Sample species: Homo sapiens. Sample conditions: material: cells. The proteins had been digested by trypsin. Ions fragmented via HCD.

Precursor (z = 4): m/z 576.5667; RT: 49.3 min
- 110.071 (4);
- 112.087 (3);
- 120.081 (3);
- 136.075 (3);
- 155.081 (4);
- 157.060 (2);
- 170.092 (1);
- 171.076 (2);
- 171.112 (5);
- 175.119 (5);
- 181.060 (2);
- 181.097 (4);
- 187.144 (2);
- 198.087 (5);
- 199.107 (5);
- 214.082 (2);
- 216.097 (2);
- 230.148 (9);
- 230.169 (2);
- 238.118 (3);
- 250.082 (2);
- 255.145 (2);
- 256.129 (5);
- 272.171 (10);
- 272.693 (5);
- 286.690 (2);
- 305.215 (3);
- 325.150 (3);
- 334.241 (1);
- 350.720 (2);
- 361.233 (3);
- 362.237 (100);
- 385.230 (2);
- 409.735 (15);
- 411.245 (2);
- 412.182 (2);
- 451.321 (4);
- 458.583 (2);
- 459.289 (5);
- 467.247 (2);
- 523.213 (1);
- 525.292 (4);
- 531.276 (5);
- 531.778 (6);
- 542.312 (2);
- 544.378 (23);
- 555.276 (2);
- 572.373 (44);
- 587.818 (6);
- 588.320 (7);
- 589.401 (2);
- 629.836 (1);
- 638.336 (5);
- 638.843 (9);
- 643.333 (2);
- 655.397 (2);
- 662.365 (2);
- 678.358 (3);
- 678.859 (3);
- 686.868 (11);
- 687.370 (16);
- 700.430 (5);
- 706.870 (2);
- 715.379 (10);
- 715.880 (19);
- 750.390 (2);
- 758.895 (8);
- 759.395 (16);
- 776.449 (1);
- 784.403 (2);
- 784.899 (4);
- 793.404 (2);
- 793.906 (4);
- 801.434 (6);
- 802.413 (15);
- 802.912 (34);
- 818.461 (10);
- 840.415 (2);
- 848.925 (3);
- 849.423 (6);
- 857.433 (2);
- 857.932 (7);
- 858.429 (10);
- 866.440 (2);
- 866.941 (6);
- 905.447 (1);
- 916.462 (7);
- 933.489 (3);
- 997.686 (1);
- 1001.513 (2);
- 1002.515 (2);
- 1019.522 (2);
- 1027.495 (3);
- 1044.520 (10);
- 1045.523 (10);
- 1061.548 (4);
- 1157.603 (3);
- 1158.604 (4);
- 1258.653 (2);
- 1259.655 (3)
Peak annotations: {"175.119": "y(1)", "272.171": "y(2)", "542.312": "y(4)", "655.397": "y(5)", "818.461": "y(6)", "409.735": "y(6)++", "933.489": "y(7)", "467.247": "y(7)++", "1061.548": "y(8)", "531.276": "y(8)++", "587.818": "y(9)++", "638.336": "y(10)++", "686.868": "y(11)++", "715.379": "y(12)++", "758.895": "y(13)++", "802.413": "y(14)++", "866.440": "y(15)++", "362.237": "b(1)", "459.289": "b(2)", "572.373": "b(3)", "700.430": "b(4)", "255.145": "y(2)-NH3", "411.245": "y(3)-NH3", "525.292": "y(4)-NH3", "801.434": "y(6)-NH3", "916.462": "y(7)-NH3", "1044.520": "y(8)-NH3", "1157.603": "y(9)-NH3", "1258.653": "y(10)-NH3", "678.358": "y(11)-NH3++", "706.870": "y(12)-NH3++", "793.404": "y(14)-H2O++", "857.433": "y(15)-H2O++", "857.932": "y(15)-NH3++", "334.241": "a(1)", "544.378": "a(3)", "155.081": "internal-GP", "171.112": "internal-PT-CO", "181.097": "internal-PT-H2O", "198.087": "internal-QS-H2O", "199.107": "internal-PT", "216.097": "internal-QS", "238.118": "internal-GPT-H2O", "256.129": "internal-GPT", "555.276": "internal-PTIQD", "112.087": "imm. R-NH3", "136.075": "imm. Y", "305.215": "tag ion", "531.778": "y(8)++ isotope", "588.320": "y(9)++ isotope", "678.859": "y(11)-NH3++ isotope", "687.370": "y(11)++ isotope", "858.429": "y(15)-NH3++ isotope", "1045.523": "y(8)-NH3 isotope", "1158.604": "y(9)-NH3 isotope", "1259.655": "y(10)-NH3 isotope"}
Matches:
- [TMTpro]-GPIQSSGPTIQDYLNRPR, probability 90%
Modified residues: a TMTpro tag on the N-terminus
Error: +1.0 ppm
Observed mass: 2302.238 Da